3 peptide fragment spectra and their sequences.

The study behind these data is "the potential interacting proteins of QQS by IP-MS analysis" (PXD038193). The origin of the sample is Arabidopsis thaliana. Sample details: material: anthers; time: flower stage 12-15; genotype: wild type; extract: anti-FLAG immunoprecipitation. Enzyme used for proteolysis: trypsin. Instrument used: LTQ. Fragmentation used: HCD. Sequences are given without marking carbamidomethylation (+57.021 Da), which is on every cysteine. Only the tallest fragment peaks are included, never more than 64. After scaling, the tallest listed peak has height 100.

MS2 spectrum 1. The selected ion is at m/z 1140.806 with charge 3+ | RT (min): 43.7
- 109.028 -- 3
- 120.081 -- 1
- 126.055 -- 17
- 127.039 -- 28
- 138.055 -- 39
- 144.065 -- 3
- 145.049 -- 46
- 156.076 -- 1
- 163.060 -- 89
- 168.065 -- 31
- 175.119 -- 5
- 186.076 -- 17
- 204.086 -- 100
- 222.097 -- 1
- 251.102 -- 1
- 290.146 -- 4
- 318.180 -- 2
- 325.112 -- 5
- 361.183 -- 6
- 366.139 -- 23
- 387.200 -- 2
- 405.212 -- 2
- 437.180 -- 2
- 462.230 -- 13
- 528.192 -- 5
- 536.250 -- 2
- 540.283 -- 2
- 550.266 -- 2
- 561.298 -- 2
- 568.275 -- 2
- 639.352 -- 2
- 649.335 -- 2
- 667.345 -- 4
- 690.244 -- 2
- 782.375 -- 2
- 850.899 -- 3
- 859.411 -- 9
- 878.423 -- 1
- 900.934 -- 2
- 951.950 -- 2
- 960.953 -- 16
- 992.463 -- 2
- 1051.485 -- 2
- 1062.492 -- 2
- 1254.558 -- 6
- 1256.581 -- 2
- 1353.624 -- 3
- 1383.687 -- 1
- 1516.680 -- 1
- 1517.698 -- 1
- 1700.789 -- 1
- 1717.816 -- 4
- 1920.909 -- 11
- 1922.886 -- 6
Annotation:
y1 +R: 175.119
y2 +D: 290.146
y3 +A: 361.183
y4 +T: 462.230
y5 +V: 561.298
y9: 1051.485
b3 +FGL: 318.180
b4 +S: 405.212
b5 +Y: 568.275
b6 +V: 667.345
b7 +D: 782.375
b4-H2O: 387.200
b5-H2O: 550.266
b6-H2O: 649.335
a5: 540.283
a6: 639.352
HexNAc fragment oxonium: 138.055
HexNAc fragment oxonium: 144.065
HexNAc-2H2O oxonium: 168.065
HexNAc-H2O oxonium: 186.076
HexNAc oxonium: 204.086
HexHexNAc oxonium: 366.139
Hex2HexNAc oxonium: 528.192
Y0 2+: 859.411
Y1 2+: 960.953
Y2 2+: 1062.492
Y0: 1717.816
Y1: 1920.909
int(SY): 251.102
imm. F: 120.081
Suggested sequence: FGLSYVDFNN[Glycan:HexNAc2Hex8]VTADR (probable, 90%)
Modifications: an N-glycan of composition HexNAc2Hex8 on N10
Matched intensity: 58%

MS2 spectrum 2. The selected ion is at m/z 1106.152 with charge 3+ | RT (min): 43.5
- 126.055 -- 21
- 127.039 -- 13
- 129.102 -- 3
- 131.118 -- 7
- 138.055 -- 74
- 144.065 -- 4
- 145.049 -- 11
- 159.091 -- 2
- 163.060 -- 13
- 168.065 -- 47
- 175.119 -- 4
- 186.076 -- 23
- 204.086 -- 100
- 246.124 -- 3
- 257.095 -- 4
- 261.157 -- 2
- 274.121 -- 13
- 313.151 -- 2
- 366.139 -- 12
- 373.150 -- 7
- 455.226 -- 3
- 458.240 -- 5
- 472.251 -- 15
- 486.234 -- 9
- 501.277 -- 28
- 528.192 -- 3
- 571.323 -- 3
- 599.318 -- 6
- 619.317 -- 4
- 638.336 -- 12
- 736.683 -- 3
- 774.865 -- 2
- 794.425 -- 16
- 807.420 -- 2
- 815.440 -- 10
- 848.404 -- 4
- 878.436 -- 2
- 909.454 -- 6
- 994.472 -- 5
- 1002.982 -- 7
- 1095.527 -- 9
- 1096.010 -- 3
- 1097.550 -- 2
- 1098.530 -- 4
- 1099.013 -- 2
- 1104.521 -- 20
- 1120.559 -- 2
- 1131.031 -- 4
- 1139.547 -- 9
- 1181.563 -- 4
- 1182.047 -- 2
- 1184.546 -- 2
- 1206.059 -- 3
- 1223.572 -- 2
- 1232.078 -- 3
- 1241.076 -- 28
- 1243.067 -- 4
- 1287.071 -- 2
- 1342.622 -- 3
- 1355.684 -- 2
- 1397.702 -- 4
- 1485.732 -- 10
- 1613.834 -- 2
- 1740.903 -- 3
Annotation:
y1 +R: 175.119
y4 +PTQ: 501.277
y5 +H: 638.336
y7 +GV: 794.425
y8 +D: 909.454
y8 2+: 455.226
y9 +W: 1095.527
y11 +LF: 1355.684
y17 2+: 1002.982
b2 +IC: 274.121
y17-NH3 2+: 994.472
a2: 246.124
HexNAc fragment oxonium: 138.055
HexNAc fragment oxonium: 144.065
HexNAc-2H2O oxonium: 168.065
HexNAc-H2O oxonium: 186.076
HexNAc oxonium: 204.086
HexHexNAc oxonium: 366.139
Hex2HexNAc oxonium: 528.192
Y0 2+: 1139.547
Y1 2+: 1241.076
Y2 2+: 1342.622
int(LF): 261.157
int(PNT): 313.151
imm. W: 159.091
Suggested sequence: ICPNTSSYLFWDGVHPTQR plus an N-glycan near 1038 Da; its composition is open (probable, 90%)

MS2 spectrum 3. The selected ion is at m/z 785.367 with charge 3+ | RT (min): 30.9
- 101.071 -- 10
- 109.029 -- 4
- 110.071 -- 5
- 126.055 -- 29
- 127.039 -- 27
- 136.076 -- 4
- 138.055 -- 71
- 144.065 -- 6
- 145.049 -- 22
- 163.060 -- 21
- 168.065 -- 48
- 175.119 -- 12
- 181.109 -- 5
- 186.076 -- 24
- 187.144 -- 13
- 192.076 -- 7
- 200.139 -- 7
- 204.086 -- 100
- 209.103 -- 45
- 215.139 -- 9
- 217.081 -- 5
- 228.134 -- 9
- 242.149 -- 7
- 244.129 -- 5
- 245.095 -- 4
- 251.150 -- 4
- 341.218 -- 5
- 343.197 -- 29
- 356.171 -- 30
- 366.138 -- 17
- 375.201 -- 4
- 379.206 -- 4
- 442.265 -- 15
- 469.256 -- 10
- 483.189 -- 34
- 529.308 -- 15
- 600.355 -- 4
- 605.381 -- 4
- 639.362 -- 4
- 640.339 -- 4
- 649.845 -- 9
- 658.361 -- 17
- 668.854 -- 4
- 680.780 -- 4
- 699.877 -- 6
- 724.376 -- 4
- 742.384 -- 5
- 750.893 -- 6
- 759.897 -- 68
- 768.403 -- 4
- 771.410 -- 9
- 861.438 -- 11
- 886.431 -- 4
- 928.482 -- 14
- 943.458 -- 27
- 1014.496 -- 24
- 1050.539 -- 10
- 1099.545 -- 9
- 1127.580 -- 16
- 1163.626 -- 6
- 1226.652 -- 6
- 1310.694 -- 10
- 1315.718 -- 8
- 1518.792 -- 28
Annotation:
y1 +R: 175.119
b2 +AH: 209.103
b3 +F: 356.171
b4 +L: 469.256
b6 +GL: 639.362
y11-H2O: 1226.652
a2: 181.109
HexNAc fragment oxonium: 138.055
HexNAc fragment oxonium: 144.065
HexNAc-2H2O oxonium: 168.065
HexNAc-H2O oxonium: 186.076
HexNAc oxonium: 204.086
HexHexNAc oxonium: 366.138
Y0 2+: 658.361
Y1 2+: 759.897
Y2 2+: 861.438
Y0: 1315.718
Y1: 1518.792
int(LN-CO): 200.139
int(LN): 228.134
imm. H: 110.071
Suggested sequence: AHFLGLN[Glycan:HexNAc2Hex3Fuc1]TSSLR (probable, 90%)
Modifications: an N-glycan of composition HexNAc2Hex3Fuc1 on N7
Matched intensity: 54%